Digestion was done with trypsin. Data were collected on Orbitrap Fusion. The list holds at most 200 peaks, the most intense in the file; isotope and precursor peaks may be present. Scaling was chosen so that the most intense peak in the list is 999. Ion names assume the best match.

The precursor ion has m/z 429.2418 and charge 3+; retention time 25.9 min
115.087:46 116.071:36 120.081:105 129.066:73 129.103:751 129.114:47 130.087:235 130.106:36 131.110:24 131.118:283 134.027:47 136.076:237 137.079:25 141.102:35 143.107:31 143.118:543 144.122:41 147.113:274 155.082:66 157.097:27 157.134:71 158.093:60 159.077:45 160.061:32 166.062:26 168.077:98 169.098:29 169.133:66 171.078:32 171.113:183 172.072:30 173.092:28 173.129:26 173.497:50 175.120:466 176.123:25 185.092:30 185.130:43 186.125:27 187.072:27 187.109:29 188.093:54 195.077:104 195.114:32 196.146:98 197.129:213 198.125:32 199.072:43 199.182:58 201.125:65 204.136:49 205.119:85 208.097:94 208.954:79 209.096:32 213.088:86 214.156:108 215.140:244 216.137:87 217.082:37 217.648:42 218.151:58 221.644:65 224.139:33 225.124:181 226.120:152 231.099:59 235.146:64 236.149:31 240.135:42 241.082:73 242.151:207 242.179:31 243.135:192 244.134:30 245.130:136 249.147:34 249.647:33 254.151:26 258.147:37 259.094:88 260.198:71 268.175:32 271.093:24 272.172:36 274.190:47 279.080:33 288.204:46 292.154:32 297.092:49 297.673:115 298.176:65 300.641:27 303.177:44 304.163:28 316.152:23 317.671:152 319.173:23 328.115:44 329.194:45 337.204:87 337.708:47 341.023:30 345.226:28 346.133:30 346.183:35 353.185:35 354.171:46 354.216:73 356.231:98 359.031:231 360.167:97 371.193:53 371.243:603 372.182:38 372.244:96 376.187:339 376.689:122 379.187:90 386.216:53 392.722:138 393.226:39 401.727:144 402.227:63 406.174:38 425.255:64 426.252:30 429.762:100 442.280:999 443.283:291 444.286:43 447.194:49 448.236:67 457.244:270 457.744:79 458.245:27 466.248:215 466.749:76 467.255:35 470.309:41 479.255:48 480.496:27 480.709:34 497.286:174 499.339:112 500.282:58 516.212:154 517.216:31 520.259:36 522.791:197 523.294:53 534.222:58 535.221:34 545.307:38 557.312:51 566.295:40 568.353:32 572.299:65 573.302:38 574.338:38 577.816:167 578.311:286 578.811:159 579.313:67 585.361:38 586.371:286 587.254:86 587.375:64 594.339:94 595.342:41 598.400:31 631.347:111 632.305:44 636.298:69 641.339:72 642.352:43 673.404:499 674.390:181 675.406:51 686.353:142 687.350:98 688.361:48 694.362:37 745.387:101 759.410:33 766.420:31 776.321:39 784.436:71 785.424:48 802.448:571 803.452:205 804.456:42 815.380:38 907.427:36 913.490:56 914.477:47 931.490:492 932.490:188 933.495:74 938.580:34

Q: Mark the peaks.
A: 175.120 y1 +R, 274.190 y2 +V, 371.243 y3 +P, 186.125 y3^2, 499.339 y4 +K, 586.371 y5 +S, 673.404 y6 +S, 337.204 y6^2, 802.448 y7 +E, 401.727 y7^2, 931.490 y8 +E, 466.248 y8^2, 522.791 y9^2 +I, 242.151 b2 +LQ, 158.093 y1-NH3, 354.216 y3-NH3, 784.436 y7-H2O, 785.424 y7-NH3, 392.722 y7-H2O^2, 457.244 y8-H2O^2, 577.816 y10-H2O^2, 578.311 y10-NH3^2, 224.139 b2-H2O, 225.124 b2-NH3, 214.156 a2, 353.185 internal QIE-H2O, 371.193 internal QIE, 129.114 imm. R, 176.123 y1 M+1, 337.708 y6^2 M+1, 372.244 y3 M+1, 393.226 y7-H2O^2 M+1, 402.227 y7^2 M+1, 457.744 y8-H2O^2 M+1, 458.245 y8-H2O^2 M+2, 466.749 y8^2 M+1, 467.255 y8^2 M+2, 523.294 y9^2 M+1, 578.811 y10-NH3^2 M+1, 579.313 y10-NH3^2 M+2, 587.375 y5 M+1, 803.452 y7 M+1, 804.456 y7 M+2, 932.490 y8 M+1, 933.495 y8 M+2

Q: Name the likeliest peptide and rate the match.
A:
* LQIEESSKPVR | near certain

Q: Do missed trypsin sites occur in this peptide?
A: Zero.